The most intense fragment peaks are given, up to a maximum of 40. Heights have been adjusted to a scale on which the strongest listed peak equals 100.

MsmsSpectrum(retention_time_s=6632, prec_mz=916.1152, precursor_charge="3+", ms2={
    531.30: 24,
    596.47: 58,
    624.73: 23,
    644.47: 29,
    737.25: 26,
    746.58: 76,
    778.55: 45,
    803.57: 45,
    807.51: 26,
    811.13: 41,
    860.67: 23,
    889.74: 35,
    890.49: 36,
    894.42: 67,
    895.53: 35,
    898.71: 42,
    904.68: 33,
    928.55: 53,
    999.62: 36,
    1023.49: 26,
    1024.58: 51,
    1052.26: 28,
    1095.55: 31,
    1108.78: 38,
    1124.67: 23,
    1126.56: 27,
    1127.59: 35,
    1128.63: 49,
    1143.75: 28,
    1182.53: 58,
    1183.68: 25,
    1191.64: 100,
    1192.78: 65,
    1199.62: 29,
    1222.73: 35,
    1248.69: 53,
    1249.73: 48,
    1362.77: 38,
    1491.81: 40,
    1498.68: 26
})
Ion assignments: 531.30 [y4]; 596.47 [y10^2]; 624.73 [y11^2]; 644.47 [y5]; 778.55 [b14^2]; 807.51 [y6]; 811.13 [y15^2]; 860.67 [y16^2]; 894.42 [y7]; 895.53 [y7 M+1]; 1023.49 [y8]; 1052.26 [b19^2]; 1108.78 [b20^2]; 1126.56 [b9]; 1191.64 [y10]; 1192.78 [y10 M+1]; 1199.62 [y22^2]; 1248.69 [y11]; 1249.73 [y11 M+1]; 1498.68 [b13]
Putative peptide: [Carbamidomethyl]-YKADESYLVGSDLGPAESYLNIER
Posterior probability: 15%
Runners-up: YK[Carbamidomethyl]ADESYLVGSDLGPAESYLNIER, 10%
The peaks do not settle the modification site.

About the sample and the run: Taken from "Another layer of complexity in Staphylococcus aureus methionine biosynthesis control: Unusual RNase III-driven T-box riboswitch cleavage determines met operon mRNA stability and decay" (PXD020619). Organism(s): Staphylococcus aureus subsp. aureus str. Newman. Sample conditions: strain: Newman; material: cells; medium: chemically defined medium without methionine; treatment: methionine addition after methionine deprivation; dose: 10 mM methionine; time: 240 min after methionine addition; method: Orbitrap Elite, label-free. Protease: trypsin. Fragmentation technique: CID. Fragment m/z values are accurate only to about 0.5.